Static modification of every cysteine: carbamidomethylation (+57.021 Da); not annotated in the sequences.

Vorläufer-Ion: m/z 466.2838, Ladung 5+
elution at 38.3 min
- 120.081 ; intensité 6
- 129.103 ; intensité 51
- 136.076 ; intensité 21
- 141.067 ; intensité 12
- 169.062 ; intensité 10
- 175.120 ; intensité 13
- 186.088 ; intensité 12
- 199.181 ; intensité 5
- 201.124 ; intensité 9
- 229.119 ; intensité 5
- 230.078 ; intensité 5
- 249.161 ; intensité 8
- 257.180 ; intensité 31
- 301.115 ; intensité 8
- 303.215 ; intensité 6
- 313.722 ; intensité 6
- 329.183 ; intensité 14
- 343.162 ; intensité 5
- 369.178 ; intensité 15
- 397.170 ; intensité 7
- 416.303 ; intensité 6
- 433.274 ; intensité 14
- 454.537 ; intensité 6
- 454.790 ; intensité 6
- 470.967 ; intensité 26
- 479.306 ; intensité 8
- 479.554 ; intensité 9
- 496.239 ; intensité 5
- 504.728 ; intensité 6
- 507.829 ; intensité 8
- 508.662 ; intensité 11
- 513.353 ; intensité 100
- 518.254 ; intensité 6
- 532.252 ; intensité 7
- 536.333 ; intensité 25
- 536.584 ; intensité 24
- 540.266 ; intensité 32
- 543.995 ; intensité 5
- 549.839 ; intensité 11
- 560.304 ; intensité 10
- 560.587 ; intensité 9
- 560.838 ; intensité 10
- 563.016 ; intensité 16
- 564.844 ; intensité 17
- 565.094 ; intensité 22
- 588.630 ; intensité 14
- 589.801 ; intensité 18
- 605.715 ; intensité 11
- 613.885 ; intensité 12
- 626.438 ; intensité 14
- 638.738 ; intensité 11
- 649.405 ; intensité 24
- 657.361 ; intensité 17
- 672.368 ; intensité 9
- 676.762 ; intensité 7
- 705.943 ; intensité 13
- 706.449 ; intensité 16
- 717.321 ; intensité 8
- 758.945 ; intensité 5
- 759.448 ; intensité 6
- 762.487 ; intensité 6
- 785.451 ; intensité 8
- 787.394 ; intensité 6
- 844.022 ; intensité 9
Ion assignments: 136.08 is Imm-Y, 169.06 is b2-NH3, 175.12 is y1, 186.09 is b2, 201.12 is internal-DL-CO, 229.12 is internal-DL, 230.08 is internal-ND, 257.18 is y4++, 301.12 is b3, 303.22 is y2, 313.72 is y5++, 343.16 is internal-NDL, 397.17 is b4-NH3, 416.30 is y3, 433.27 is y11+++, 470.97 is y12+++, 496.24 is b5-NH3, 508.66 is y13+++, 513.35 is y4, 549.84 is y9++, 563.02 is y14+++, 605.72 is y15+++, 613.89 is y10++, 626.44 is y5, 638.74 is y16+++, 649.41 is y11++, 705.94 is y12++, 706.45 is y12++ M+1, 762.49 is y13++, 844.02 is y14++
Rank 1: ANDLVKYLLAKDQTKIPIKR
Estimated probability: 0.99
Elemental formula: C106H183N29O29; Matched intensity: 51%; Protein: Melanoma-associated antigen D2 (MAGED2, Q9UNF1); Residues the ladder does not order: A1-N2, D12-K15

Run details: Species: Homo sapiens. Proteins were cut into peptides with trypsin. The method of fragmentation was HCD.